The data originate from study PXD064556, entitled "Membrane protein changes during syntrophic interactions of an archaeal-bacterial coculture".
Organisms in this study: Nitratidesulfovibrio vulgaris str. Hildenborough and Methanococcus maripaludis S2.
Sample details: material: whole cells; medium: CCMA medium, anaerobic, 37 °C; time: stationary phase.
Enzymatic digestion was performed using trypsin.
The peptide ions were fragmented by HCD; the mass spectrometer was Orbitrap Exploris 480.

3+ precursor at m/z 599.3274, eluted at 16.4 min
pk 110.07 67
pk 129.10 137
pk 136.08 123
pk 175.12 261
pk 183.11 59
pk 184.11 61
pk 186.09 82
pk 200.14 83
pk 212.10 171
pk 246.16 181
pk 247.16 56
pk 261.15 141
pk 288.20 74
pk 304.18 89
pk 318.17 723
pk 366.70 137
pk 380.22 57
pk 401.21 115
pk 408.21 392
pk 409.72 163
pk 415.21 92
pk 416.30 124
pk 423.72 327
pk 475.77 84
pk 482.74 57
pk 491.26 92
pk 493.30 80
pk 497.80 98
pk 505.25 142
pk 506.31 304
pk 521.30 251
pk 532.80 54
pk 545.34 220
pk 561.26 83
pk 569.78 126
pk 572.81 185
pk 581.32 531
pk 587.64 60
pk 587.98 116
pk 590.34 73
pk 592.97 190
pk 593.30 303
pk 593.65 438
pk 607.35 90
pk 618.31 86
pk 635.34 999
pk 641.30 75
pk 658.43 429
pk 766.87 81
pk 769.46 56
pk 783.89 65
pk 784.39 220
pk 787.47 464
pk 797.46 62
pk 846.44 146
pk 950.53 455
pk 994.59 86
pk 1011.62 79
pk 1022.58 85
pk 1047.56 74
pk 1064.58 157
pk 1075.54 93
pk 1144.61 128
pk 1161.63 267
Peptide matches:
1) RNHLNPNYELEKLR | 0.99
PTMs: none; Elemental formula: C78H126N26O23; Intensity explained: 73%; Source protein: Methyl-coenzyme M reductase subunit gamma (mcrG, Q6LWZ6); Protein's organism: Methanococcus maripaludis; Measured neutral mass: 1794.960 Da
Assigned peaks:
- immonium H, 110.07
- immonium Y, 136.08
- y1, 175.12
- NP-28 internal, 184.11
- y3-17(2+), 200.14
- NP internal, 212.10
- b4(2+), 261.15
- y2, 288.20
- b5(2+), 318.17
- b6(2+), 366.70
- a3, 380.22
- b3, 408.21
- b7-17(2+), 415.21
- y3, 416.30
- b7(2+), 423.72
- y7(2+), 475.77
- a4, 493.30
- b8(2+), 505.25
- b4, 521.30
- y8(2+), 532.80
- y4, 545.34
- b9-17(2+), 561.26
- b9(2+), 569.78
- y9-17(2+), 572.81
- y9(2+), 581.32
- p-17(3+), 593.65
- a5, 607.35
- b5-17, 618.31
- b5, 635.34
- y5, 658.43
- y6-18, 769.46
- y6, 787.47
- b7, 846.44
- y7, 950.53
- y8-17, 1047.56
- y8, 1064.58
- y9-17, 1144.61
- y9, 1161.63